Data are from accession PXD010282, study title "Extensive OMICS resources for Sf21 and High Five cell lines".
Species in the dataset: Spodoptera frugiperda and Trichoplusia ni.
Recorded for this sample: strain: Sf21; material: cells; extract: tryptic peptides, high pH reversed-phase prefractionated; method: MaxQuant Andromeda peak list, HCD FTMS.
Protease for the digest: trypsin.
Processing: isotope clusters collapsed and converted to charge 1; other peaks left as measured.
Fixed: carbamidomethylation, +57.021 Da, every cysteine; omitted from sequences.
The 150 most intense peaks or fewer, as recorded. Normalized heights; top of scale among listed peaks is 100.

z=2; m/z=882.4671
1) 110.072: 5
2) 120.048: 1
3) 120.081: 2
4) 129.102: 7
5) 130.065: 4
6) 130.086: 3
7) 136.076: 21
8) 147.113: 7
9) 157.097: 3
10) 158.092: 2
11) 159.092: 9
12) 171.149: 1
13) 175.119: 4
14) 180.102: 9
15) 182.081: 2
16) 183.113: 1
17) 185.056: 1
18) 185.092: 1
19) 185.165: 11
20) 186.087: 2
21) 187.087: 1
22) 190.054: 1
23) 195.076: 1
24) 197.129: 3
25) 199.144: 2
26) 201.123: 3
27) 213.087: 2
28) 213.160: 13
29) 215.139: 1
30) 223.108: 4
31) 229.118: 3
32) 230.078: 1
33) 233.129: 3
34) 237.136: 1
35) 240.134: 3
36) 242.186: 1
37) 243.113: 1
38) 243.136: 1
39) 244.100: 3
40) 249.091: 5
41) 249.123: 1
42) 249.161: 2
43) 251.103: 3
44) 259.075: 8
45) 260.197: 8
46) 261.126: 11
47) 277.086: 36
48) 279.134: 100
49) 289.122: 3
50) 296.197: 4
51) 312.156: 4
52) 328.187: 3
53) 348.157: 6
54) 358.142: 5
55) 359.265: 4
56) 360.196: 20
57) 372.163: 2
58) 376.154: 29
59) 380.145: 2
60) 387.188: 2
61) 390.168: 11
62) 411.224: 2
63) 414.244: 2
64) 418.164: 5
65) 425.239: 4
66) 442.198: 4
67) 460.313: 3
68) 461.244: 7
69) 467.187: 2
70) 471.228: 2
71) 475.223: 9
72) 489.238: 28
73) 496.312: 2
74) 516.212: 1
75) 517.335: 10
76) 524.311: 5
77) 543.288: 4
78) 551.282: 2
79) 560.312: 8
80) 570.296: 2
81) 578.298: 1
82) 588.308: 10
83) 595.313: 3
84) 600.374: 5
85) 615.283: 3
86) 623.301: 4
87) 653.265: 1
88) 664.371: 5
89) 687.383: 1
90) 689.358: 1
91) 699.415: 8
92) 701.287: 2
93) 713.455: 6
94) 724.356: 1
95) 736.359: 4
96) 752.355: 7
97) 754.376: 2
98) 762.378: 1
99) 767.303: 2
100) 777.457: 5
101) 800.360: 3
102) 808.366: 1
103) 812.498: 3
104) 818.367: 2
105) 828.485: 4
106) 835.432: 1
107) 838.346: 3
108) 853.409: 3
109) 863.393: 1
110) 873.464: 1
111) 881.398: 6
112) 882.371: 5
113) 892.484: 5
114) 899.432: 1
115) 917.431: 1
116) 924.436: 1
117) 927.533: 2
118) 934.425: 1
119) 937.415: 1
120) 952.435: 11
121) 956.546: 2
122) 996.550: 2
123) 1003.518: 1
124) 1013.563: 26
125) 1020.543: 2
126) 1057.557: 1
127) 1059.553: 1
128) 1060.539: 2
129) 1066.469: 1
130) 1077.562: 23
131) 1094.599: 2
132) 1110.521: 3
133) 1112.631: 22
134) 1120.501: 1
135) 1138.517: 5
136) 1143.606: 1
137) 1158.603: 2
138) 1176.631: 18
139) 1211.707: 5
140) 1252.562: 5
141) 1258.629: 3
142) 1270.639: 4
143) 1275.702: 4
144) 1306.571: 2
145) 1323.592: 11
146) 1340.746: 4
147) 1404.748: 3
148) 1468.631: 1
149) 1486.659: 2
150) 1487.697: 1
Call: VLM(+15.99)EVVGQDLM(+15.99)GTVLK - secure
PTMs: oxidation on M3 and oxidation on M11
Chemical formula: C76H134N18O25S2
Calculated monoisotopic mass: 1762.9209 Da
Error: -0.7 ppm
Matched intensity: 44%
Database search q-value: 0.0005
Neutral mass: 1762.920 Da
Stretches of unproven order: V1-L2
Fragment matches: 129.102 (y1-18) | 130.086 (y1-17) | 147.113 (y1) | 185.165 (a2) | 213.160 (b2) | 242.186 (y2-18) | 260.197 (y2) | 296.197 (b3-64) | 328.187 (internal EVV) | 358.142 (internal M(+15.99)EV-18) | 359.265 (y3) | 360.196 (b3) | 376.154 (internal M(+15.99)EV) | 390.168 (internal LM(+15.99)E) | 425.239 (b4-64) | 460.313 (y4) | 461.244 (a4) | 471.228 (b4-18) | 475.223 (internal M(+15.99)EVV) | 489.238 (b4) | 517.335 (y5) | 524.311 (b5-64) | 560.312 (a5) | 570.296 (b5-18) | 588.308 (b5) | 600.374 (y6-64) | 664.371 (y6) | 713.455 (y7-64) | 777.457 (y7) | 828.485 (y8-64) | 873.464 (precursor-18^2+) | 892.484 (y8) | 956.546 (y9-64) | 1003.518 (y9-17) | 1013.563 (y10-64) | 1020.543 (y9) | 1059.553 (y10-18) | 1060.539 (y10-17) | 1077.562 (y10) | 1112.631 (y11-64) | 1176.631 (y11) | 1211.707 (y12-64) | 1275.702 (y12) | 1340.746 (y13-64) | 1404.748 (y13)